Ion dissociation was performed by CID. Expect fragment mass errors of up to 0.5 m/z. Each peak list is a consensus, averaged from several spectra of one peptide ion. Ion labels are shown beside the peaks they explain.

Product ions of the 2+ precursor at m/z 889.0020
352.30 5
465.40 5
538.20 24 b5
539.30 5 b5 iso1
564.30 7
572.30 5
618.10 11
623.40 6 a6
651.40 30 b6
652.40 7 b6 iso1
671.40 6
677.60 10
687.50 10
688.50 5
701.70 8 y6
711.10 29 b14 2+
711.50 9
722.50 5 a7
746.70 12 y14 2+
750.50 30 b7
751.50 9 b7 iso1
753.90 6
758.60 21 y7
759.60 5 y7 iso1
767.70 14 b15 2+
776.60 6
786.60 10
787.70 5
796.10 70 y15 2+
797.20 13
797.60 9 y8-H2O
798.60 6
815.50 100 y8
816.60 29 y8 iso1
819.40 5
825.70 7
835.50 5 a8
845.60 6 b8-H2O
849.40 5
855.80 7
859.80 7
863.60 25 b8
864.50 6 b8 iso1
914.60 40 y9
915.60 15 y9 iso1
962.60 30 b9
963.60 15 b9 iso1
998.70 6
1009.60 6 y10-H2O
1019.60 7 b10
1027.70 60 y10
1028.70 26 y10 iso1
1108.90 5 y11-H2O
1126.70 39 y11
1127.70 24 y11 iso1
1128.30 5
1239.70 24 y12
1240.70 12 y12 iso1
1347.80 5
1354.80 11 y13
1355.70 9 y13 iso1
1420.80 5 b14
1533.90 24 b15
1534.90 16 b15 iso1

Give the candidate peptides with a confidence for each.
ADVHDIVLVGGSTRIPK (0.99)